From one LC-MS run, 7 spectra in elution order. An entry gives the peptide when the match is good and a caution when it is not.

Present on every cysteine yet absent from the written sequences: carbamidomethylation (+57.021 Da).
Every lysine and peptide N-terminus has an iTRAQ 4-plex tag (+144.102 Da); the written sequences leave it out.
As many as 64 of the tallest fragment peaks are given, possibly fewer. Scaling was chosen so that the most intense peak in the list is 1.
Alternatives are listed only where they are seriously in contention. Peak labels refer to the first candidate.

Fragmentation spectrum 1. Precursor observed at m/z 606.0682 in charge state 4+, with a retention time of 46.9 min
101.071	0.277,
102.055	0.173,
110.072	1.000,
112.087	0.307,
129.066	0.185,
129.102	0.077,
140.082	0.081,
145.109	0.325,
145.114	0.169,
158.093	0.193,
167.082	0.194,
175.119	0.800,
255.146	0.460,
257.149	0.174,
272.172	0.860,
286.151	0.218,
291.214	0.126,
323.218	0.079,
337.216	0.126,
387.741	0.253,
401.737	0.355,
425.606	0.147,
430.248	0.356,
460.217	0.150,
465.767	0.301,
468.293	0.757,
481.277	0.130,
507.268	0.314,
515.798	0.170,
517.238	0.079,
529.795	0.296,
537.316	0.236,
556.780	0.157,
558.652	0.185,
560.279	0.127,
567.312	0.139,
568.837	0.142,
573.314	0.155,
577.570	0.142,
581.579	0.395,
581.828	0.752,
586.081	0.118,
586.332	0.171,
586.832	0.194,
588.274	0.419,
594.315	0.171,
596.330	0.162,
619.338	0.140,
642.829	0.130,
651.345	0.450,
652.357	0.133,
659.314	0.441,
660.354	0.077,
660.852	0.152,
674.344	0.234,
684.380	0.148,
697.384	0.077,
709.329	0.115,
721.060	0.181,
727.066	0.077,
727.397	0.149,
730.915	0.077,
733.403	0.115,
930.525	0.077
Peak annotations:
| m/z | ion |
|---|---|
| 175.119 | y(1) |
| 272.172 | y(2) |
| 468.293 | y(4) |
| 337.216 | b(3)++ |
| 401.737 | b(4)++ |
| 430.248 | b(5)++ |
| 930.525 | b(6) |
| 465.767 | b(6)++ |
| 529.795 | b(7)++ |
| 594.315 | b(8)++ |
| 651.345 | b(9)++ |
| 596.330 | b(12)+++ |
| 158.093 | y(1)-NH3 |
| 255.146 | y(2)-NH3 |
| 537.316 | y(5)-H3PO4 |
| 568.837 | y(9)-H3PO4++ |
| 697.384 | y(11)-H3PO4++ |
| 642.829 | b(9)-NH3++ |
| 581.579 | precursor-H3PO4++++ |
| 129.066 | int(GA) |
| 101.071 | immonium Q |
| 102.055 | immonium E |
| 112.087 | immonium R-NH3 |
| 145.109 | tag ion |
| 581.828 | precursor-H3PO4++++ isotope |
Shortlist:
* QKQEGAQENVKNS(+79.97)PVPR, very strong

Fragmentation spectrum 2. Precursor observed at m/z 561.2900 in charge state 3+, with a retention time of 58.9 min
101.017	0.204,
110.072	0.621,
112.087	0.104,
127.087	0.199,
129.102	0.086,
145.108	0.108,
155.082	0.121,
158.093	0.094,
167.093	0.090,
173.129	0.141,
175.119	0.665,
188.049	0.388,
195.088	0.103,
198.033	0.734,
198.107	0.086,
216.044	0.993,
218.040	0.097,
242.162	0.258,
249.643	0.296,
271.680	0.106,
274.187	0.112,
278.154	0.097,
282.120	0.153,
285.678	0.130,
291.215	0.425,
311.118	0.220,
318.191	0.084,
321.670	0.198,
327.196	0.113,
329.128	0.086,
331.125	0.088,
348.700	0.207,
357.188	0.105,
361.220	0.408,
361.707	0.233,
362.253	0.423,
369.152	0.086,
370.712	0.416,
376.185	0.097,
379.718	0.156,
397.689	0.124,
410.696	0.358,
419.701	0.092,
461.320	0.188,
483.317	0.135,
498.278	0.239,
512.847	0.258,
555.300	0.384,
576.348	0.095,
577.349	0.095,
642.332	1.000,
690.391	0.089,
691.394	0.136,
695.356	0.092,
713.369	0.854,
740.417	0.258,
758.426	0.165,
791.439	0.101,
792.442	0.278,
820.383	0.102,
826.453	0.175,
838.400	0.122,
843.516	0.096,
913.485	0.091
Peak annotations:
| m/z | ion |
|---|---|
| 175.119 | y(1) |
| 274.187 | y(2) |
| 361.220 | y(3) |
| 498.278 | y(4) |
| 249.643 | y(4)++ |
| 555.300 | y(5) |
| 278.154 | y(5)++ |
| 642.332 | y(6) |
| 321.670 | y(6)++ |
| 713.369 | y(7) |
| 357.188 | y(7)++ |
| 826.453 | y(8) |
| 913.485 | y(9) |
| 158.093 | y(1)-NH3 |
| 695.356 | y(7)-H2O |
| 483.317 | b(3)-H3PO4 |
| 242.162 | b(3)-H3PO4++ |
| 285.678 | b(4)-H3PO4++ |
| 376.185 | b(5)-H2O++ |
| 758.426 | b(6)-H3PO4 |
| 838.400 | b(6)-H2O |
| 379.718 | b(6)-H3PO4++ |
| 419.701 | b(6)-H2O++ |
| 167.093 | int(GH-CO) |
| 195.088 | int(GH) |
| 282.120 | int(SGH) |
| 369.152 | int(SGHS) |
| 110.072 | immonium H |
| 112.087 | immonium R-NH3 |
| 145.108 | tag ion |
Shortlist:
* RLS(+79.97)STSLASGHSVR, strong

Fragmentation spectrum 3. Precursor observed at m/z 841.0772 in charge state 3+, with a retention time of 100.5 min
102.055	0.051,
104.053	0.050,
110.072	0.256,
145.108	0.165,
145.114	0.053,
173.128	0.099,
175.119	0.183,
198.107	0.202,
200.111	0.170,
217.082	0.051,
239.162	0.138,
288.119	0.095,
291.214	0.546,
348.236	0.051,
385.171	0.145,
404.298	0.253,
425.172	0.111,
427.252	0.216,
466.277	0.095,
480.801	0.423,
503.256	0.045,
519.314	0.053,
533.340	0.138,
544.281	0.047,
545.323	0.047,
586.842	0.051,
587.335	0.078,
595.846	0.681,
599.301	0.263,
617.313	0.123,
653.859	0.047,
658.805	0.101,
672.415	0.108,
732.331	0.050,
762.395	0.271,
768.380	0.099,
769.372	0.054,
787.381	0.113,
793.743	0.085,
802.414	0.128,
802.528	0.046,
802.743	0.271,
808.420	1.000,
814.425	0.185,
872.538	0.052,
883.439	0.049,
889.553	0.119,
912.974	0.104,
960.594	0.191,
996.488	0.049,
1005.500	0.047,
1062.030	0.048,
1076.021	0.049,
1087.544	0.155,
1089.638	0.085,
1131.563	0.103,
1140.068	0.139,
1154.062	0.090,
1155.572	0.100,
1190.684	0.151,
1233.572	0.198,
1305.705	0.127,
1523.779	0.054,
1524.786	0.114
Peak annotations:
| m/z | ion |
|---|---|
| 291.214 | y(1) |
| 404.298 | y(2) |
| 533.340 | y(3) |
| 802.528 | y(5) |
| 889.553 | y(6) |
| 960.594 | y(7) |
| 480.801 | y(7)++ |
| 1089.638 | y(8) |
| 545.323 | y(8)++ |
| 1190.684 | y(9) |
| 595.846 | y(9)++ |
| 1305.705 | y(10) |
| 1523.779 | y(12) |
| 762.395 | y(12)++ |
| 912.974 | y(15)++ |
| 672.415 | y(4)-NH3 |
| 872.538 | y(6)-NH3 |
| 586.842 | y(9)-H2O++ |
| 587.335 | y(9)-NH3++ |
| 1062.030 | y(19)-H3PO4++ |
| 427.252 | b(3)-H3PO4 |
| 599.301 | b(5)-H3PO4 |
| 787.381 | b(7)-H3PO4 |
| 1233.572 | b(11)-H3PO4 |
| 732.331 | b(13)-H3PO4++ |
| 808.420 | precursor-H3PO4+++ |
| 217.082 | int(DT) |
| 288.119 | int(EAS) |
| 102.055 | immonium E |
| 104.053 | immonium M |
| 145.108 | tag ion |
Shortlist:
* RGS(+79.97)GDTSISMDTEASIREIK, weak
* RGSGDT(+79.97)SISMDTEASIREIK, very weak
* RGSGDTS(+79.97)ISMDTEASIREIK, very weak

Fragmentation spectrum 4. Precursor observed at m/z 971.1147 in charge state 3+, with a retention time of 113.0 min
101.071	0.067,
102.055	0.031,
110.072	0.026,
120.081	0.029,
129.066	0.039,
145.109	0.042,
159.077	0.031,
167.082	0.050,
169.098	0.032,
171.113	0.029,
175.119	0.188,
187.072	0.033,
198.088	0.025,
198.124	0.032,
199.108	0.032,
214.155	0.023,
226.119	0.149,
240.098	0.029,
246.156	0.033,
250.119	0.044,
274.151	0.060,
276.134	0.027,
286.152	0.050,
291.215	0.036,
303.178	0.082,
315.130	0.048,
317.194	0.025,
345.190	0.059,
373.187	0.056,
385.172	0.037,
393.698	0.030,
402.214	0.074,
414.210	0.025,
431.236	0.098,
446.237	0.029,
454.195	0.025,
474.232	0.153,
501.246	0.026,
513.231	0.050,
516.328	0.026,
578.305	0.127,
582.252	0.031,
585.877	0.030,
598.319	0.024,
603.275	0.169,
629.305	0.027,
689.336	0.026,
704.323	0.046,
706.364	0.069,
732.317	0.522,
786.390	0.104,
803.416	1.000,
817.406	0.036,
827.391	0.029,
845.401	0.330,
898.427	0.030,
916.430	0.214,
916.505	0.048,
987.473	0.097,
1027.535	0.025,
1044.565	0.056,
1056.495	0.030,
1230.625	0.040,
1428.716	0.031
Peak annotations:
| m/z | ion |
|---|---|
| 175.119 | y(1) |
| 303.178 | y(2) |
| 431.236 | y(3) |
| 578.305 | y(4) |
| 706.364 | y(5) |
| 803.416 | y(6) |
| 402.214 | y(6)++ |
| 916.505 | y(7) |
| 1044.565 | y(8) |
| 1230.625 | y(10) |
| 1428.716 | y(12) |
| 274.151 | b(1) |
| 345.190 | b(2) |
| 474.232 | b(3) |
| 603.275 | b(4) |
| 732.317 | b(5) |
| 845.401 | b(6) |
| 916.430 | b(7) |
| 987.473 | b(8) |
| 286.152 | y(2)-NH3 |
| 414.210 | y(3)-NH3 |
| 689.336 | y(5)-NH3 |
| 786.390 | y(6)-NH3 |
| 393.698 | y(6)-NH3++ |
| 1027.535 | y(8)-NH3 |
| 827.391 | b(6)-H2O |
| 898.427 | b(7)-H2O |
| 1056.495 | b(9)-H2O |
| 246.156 | a(1) |
| 317.194 | a(2) |
| 446.237 | a(3) |
| 704.323 | a(5) |
| 817.406 | a(6) |
| 159.077 | int(AS) |
| 171.113 | int(PT-CO) |
| 187.072 | int(GE) |
| 198.124 | int(PQ-CO) |
| 199.108 | int(PT) |
| 226.119 | int(PQ) |
| 276.134 | int(QF) |
| 315.130 | int(GEQ) |
| 373.187 | int(PQF) |
| 385.172 | int(PTGE) |
| 501.246 | int(PQFQ) |
| 513.231 | int(PTGEQ) |
| 629.305 | int(PQFQQ) |
| 101.071 | immonium Q |
| 102.055 | immonium E |
| 120.081 | immonium F |
| 145.109 | tag ion |
Shortlist:
* EAEEELAASGGQS(+79.97)PTGEQIPQFQQR, moderate
* EAEEELAAS(+79.97)GGQSPTGEQIPQFQQR, very weak

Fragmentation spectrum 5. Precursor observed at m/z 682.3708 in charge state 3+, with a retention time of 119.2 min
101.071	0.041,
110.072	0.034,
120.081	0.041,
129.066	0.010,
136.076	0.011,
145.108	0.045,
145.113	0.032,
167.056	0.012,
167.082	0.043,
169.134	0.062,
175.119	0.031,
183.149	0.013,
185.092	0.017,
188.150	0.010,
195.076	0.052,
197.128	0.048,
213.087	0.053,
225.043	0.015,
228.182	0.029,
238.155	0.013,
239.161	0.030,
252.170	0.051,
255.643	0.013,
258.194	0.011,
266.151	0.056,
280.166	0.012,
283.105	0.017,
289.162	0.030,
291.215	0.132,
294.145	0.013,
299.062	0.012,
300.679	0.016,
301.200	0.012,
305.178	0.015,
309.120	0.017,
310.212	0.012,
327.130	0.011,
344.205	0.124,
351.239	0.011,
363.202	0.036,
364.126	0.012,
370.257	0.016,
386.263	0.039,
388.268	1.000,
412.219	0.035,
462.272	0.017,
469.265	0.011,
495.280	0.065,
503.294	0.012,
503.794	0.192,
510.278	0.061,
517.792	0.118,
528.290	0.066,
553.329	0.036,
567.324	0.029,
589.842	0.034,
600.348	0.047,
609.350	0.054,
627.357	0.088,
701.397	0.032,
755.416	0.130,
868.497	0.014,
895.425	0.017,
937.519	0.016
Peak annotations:
| m/z | ion |
|---|---|
| 291.215 | y(1) |
| 388.268 | y(2) |
| 503.294 | y(3) |
| 600.348 | y(4) |
| 300.679 | y(4)++ |
| 701.397 | y(5) |
| 344.205 | b(2) |
| 528.290 | b(4) |
| 627.357 | b(5) |
| 755.416 | b(6) |
| 868.497 | b(7) |
| 370.257 | y(2)-H2O |
| 510.278 | b(4)-H2O |
| 609.350 | b(5)-H2O |
| 937.519 | b(8)-H3PO4 |
| 188.150 | a(1) |
| 167.082 | int(PS-H2O) |
| 169.134 | int(PV-CO) |
| 185.092 | int(PS) |
| 197.128 | int(PV) |
| 213.087 | int(PD) |
| 310.212 | int(PVL) |
| 364.126 | int(S(+79.97)PV) |
| 412.219 | int(QPSV) |
| 101.071 | immonium Q |
| 145.108 | tag ion |
Shortlist:
* AQPSVQIS(+79.97)PVLTPDPK, very strong

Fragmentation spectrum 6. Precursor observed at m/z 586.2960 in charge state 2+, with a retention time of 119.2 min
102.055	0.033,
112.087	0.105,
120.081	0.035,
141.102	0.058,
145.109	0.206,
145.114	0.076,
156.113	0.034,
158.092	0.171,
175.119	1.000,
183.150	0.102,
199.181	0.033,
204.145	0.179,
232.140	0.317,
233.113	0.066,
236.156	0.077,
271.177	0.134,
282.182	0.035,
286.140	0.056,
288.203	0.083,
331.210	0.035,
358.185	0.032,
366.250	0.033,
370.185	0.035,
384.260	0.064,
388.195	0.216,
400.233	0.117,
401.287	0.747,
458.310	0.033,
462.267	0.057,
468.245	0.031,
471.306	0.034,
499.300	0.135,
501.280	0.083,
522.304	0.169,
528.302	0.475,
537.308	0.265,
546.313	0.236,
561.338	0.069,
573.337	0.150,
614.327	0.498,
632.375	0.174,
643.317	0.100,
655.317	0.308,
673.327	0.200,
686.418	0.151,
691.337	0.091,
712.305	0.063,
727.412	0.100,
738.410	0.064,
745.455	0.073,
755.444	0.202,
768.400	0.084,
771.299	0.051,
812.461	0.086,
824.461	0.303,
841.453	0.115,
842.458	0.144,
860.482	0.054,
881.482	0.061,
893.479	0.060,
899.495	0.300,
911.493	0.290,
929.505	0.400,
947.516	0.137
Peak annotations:
| m/z | ion |
|---|---|
| 175.119 | y(1) |
| 288.203 | y(2) |
| 401.287 | y(3) |
| 573.337 | y(5) |
| 686.418 | y(6) |
| 232.140 | b(1) |
| 771.299 | b(6) |
| 158.092 | y(1)-NH3 |
| 271.177 | y(2)-NH3 |
| 384.260 | y(3)-NH3 |
| 755.444 | y(7)-H3PO4 |
| 388.195 | b(3)-H3PO4 |
| 501.280 | b(4)-H3PO4 |
| 673.327 | b(6)-H3PO4 |
| 899.495 | b(8)-H3PO4 |
| 204.145 | a(1) |
| 537.308 | precursor-H3PO4++ |
| 286.140 | int(LGD) |
| 112.087 | immonium R-NH3 |
| 145.109 | tag ion |
Shortlist:
* SSS(+79.97)LGDLLR, strong

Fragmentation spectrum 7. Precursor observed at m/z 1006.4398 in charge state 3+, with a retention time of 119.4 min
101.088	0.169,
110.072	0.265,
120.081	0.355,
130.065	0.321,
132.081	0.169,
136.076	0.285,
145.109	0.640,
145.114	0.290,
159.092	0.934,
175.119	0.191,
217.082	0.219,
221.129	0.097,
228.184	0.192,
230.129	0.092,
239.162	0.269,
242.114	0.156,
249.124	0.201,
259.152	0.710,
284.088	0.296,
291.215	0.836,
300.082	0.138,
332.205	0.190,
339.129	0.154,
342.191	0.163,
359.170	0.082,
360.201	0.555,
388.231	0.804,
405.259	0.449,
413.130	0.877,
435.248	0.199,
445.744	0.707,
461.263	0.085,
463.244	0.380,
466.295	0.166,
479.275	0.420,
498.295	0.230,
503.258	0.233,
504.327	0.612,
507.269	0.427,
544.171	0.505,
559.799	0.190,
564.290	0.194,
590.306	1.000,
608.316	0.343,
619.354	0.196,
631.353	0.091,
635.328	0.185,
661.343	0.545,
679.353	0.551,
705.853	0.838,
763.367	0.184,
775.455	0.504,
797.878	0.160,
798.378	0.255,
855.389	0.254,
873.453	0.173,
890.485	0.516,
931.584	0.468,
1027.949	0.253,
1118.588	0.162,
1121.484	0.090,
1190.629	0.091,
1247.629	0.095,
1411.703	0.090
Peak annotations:
| m/z | ion |
|---|---|
| 291.215 | y(1) |
| 405.259 | y(2) |
| 504.327 | y(3) |
| 619.354 | y(4) |
| 775.455 | y(5) |
| 388.231 | y(5)++ |
| 890.485 | y(6) |
| 445.744 | y(6)++ |
| 503.258 | y(7)++ |
| 1118.588 | y(8) |
| 559.799 | y(8)++ |
| 1247.629 | y(9) |
| 705.853 | y(10)++ |
| 763.367 | y(11)++ |
| 259.152 | b(1) |
| 360.201 | b(2) |
| 507.269 | b(3) |
| 608.316 | b(4) |
| 679.353 | b(5) |
| 873.453 | y(6)-NH3 |
| 797.878 | y(12)-H3PO4++ |
| 855.389 | y(13)-H3PO4++ |
| 1027.949 | y(16)-H3PO4++ |
| 342.191 | b(2)-H2O |
| 590.306 | b(4)-H2O |
| 661.343 | b(5)-H2O |
| 332.205 | a(2) |
| 479.275 | a(3) |
| 217.082 | int(SE) |
| 221.129 | int(TF-CO) |
| 249.124 | int(TF) |
| 359.170 | int(TAW) |
| 120.081 | immonium F |
| 136.076 | immonium Y |
| 159.092 | immonium W |
| 145.109 | tag ion |
| 798.378 | y(12)-H3PO4++ isotope |
Shortlist:
* NTFTAWSEEDS(+79.97)DYEIDDRDVNK, strong

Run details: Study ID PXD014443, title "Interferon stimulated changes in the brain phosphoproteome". Species of origin: Mus musculus. Recorded for this sample: material: primary astrocytes; extract: singly phosphorylated peptides; fraction: 2. Cleaved with trypsin. The spectra were recorded on Q Exactive.